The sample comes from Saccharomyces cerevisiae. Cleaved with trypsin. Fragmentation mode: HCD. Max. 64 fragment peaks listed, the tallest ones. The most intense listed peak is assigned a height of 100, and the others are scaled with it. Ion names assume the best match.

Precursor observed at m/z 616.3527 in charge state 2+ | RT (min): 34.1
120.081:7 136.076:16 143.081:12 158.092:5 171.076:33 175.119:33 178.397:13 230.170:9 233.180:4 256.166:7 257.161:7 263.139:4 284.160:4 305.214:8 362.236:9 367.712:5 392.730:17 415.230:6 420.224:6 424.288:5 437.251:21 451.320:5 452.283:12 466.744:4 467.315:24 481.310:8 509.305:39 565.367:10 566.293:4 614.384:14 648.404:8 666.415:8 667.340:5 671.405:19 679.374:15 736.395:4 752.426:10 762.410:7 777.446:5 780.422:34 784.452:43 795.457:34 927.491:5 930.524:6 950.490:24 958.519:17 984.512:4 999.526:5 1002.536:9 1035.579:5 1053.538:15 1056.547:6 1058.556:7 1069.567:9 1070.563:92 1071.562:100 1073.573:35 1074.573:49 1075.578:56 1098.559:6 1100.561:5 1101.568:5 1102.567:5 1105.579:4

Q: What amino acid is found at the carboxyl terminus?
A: Residue: arginine (R).

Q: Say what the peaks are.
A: y1 (175.119), y3 (437.251), y4 (566.293), y5 (667.340), y6 (780.422), b1 (452.283), b2 (565.367), b3 (666.415), b4 (795.457), b5 (958.519), y1-NH3 (158.092), y2-NH3 (257.161), y3-NH3 (420.224), y6-H2O (762.410), b3-H2O (648.404), b4-H2O (777.446), a1 (424.288), a5 (930.524), imm F (120.081), imm Y (136.076), tag ion (305.214)

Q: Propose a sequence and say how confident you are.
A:
1) (+304.21)-FLTEYVR - 0.99